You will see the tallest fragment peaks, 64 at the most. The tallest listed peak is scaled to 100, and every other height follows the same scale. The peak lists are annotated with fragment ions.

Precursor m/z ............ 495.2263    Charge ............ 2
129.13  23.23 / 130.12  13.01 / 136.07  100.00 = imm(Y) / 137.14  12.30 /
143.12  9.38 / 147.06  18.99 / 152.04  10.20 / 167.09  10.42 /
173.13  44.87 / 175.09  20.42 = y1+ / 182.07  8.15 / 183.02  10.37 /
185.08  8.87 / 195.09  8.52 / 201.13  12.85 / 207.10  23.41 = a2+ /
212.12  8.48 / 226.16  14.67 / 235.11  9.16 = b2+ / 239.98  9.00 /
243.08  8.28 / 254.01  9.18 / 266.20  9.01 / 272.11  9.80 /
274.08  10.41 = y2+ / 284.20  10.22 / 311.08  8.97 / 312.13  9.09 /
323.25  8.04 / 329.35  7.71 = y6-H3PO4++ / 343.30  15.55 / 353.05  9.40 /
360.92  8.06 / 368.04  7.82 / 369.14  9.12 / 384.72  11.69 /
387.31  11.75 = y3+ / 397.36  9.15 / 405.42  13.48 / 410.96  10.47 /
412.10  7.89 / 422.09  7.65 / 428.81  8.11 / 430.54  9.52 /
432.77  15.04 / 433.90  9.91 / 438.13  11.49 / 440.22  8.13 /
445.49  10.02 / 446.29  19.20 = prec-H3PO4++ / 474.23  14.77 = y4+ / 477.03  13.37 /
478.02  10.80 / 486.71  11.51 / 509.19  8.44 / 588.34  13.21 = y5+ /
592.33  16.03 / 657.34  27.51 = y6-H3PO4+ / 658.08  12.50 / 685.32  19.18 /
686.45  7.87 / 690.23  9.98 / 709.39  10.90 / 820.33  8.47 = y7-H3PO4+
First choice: AYS(ph)NSIVR [firm, 99%]
Modified residues: phosphorylation on S3
Mass error: +0.1 ppm
Share of listed intensity explained: 31%
Source protein: WD repeat-containing protein 13 (Wdr13, Q91V09)
Protein positions: 77-84
Residues whose order the peaks leave open: A1-Y2

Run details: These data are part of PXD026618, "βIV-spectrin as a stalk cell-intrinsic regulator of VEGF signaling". This sample is of Mus musculus origin. Recorded for this sample: material: endothelial cells; extract: phosphopeptide enrichment, TiO2. Acquired on Orbitrap Fusion Lumos. Low-resolution MS/MS; allow 0.5 m/z on fragment masses.